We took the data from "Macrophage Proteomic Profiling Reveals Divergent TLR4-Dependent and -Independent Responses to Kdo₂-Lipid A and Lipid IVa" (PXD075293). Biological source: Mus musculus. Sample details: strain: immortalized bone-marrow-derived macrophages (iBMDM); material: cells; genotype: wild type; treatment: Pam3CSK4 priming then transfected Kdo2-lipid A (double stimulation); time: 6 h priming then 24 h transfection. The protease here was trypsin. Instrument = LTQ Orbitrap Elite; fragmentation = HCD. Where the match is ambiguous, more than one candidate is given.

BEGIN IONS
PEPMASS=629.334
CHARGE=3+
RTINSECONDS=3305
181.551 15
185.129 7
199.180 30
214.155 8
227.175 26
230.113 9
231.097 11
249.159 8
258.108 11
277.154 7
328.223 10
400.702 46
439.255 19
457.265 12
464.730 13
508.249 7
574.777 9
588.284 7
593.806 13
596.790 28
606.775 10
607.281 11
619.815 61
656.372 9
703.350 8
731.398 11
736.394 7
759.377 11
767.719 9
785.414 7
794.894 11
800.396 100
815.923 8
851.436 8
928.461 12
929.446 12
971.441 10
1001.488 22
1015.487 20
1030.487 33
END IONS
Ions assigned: 185.129 is b2, 593.806 is y12^2+, 731.398 is y7, 759.377 is y15^2+, 785.414 is y8-NH3, 794.894 is y16^2+, 851.436 is y17^2+
Candidates: {"ALLATETPEASAPGTSGK(+57.02)K": "30%", "none of these": "70%"}
Neutral mass: 1884.980 Da